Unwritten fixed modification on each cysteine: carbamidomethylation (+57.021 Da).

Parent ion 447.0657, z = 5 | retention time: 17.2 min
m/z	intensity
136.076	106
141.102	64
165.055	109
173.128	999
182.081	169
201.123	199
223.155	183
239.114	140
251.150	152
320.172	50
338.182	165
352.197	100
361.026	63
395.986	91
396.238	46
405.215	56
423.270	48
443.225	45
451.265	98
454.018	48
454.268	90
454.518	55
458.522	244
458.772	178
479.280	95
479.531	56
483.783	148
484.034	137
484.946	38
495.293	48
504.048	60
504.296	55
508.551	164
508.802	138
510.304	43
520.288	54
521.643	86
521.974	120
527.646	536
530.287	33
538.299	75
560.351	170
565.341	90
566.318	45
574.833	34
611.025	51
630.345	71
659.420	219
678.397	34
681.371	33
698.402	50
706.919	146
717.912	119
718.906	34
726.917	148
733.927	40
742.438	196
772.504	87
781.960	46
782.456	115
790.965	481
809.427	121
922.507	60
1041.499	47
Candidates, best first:
* SLVTHIPAGARDIQIVERKK, probability 99%
Chemical formula: C98H171N31O28
Theoretical neutral mass: 2230.2910 Da
Cleavages seen: 9 of 19
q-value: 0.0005
Protein match: ADAMTS-like protein 2 (Adamtsl2, Q7TSK7)
Termini: one end was not made by the enzyme
Residues the ladder does not order: S1-L2, V3-T4, G9-Q14, E17-K20
Fragment matches:
136.076	106	unknown
141.102	64	unknown
165.055	109	unknown
173.128	999	a_2
182.081	169	unknown
201.123	199	b_2
223.155	183	internal HI-CO
239.114	140	internal TH
251.150	152	internal HI
320.172	50	internal VTH-H2O
338.182	165	internal VTH
352.197	100	internal THI
361.026	63	unknown
395.986	91	unknown
396.238	46	unknown
405.215	56	unknown
423.270	48	unknown
443.225	45	unknown
451.265	98	internal LVTH
454.018	48	unknown
454.268	90	unknown
454.518	55	unknown
458.522	244	unknown
458.772	178	unknown
479.280	95	unknown
479.531	56	unknown
483.783	148	unknown
484.034	137	unknown
484.946	38	unknown
495.293	48	y_13+++
504.048	60	unknown
504.296	55	unknown
508.551	164	unknown
508.802	138	unknown
510.304	43	a_5
520.288	54	b_5-H2O
521.643	86	unknown
521.974	120	unknown
527.646	536	y_14+++
530.287	33	unknown
538.299	75	b_5
560.351	170	y_4
565.341	90	y_15+++
566.318	45	unknown
574.833	34	unknown
611.025	51	y_16+++
630.345	71	unknown
659.420	219	y_5
678.397	34	unknown
681.371	33	unknown
698.402	50	y_12-NH3++
706.919	146	y_12++
717.912	119	unknown
718.906	34	unknown
726.917	148	unknown
733.927	40	y_13-NH3++
742.438	196	y_13++
772.504	87	y_6
781.960	46	y_14-H2O++
782.456	115	y_14-NH3++
790.965	481	y_14++
809.427	121	unknown
922.507	60	unknown
1041.499	47	unknown

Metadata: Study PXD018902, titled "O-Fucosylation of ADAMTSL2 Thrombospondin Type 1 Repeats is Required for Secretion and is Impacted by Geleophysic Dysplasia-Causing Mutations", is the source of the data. Sample source (organism): Mus musculus. Ni-NTA-purified ADAMTSL2-Myc-6xHis denatured in urea, reduced with TCEP, alkylated with iodoacetamide, digested with trypsin or chymotrypsin, ZipTip desalted; nano-LC C18 30 min gradient, Q Exactive positive mode, top-10 HCD data-dependent MS/MS. Experimental condition: strain: HEK293T (expression host); material: purified recombinant ADAMTSL2-Myc-6xHis protein. Proteolysis: chymotrypsin. Precursors were fragmented using HCD; instrument: Q Exactive.